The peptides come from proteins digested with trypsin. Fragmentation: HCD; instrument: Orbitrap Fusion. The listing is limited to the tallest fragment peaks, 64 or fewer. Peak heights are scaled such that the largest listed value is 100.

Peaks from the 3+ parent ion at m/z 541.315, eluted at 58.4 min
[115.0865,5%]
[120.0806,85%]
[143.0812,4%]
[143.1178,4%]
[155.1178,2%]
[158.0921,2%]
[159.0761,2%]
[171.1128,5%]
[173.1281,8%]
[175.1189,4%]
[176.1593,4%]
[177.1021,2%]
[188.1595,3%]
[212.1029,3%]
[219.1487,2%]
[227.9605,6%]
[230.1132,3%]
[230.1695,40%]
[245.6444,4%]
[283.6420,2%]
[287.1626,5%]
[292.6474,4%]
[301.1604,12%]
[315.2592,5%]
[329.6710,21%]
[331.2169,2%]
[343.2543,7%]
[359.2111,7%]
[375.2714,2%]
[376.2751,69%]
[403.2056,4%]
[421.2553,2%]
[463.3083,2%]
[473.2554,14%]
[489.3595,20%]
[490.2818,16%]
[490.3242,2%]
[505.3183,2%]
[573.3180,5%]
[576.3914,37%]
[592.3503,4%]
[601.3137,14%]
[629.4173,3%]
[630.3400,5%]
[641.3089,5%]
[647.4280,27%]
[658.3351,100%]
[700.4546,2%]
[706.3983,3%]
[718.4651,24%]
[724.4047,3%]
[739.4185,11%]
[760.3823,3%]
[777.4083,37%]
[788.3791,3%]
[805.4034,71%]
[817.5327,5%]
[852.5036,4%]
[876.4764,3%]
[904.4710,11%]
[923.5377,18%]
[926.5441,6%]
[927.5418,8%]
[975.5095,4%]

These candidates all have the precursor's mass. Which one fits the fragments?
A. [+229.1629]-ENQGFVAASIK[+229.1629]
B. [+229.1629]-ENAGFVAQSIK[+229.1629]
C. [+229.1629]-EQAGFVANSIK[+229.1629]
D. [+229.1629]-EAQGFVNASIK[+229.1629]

[+229.1629]-ENQGFVAASIK[+229.1629], candidate A. Looking at matched b and y ions, we get 13 for A, 6 for B, 4 for C and 6 for D.

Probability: 99%
Fragment matches: 376.2751: y1+, 489.3595: y2+, 576.3914: y3+, 647.4280: y4+, 718.4651: y5+, 817.5327: y6+, 359.2111: b1+, 473.2554: b2+, 601.3137: b3+, 658.3351: b4+, 805.4034: b5+, 904.4710: b6+, 975.5095: b7+, 629.4173: y4-H2O+, 700.4546: y5-H2O+, 641.3089: b4-NH3+, 788.3791: b5-NH3+, 331.2169: a1+, 573.3180: a3+, 630.3400: a4+, 777.4083: a5+, 876.4764: a6+, 115.0865: int. AA-CO, 143.0812: int. AA, 143.1178: int. VA-CO, 159.0761: int. AS, 171.1128: int. VA, 212.1029: int. AAS-H2O, 230.1132: int. AAS, 120.0806: imm F, 230.1695: cleaved tag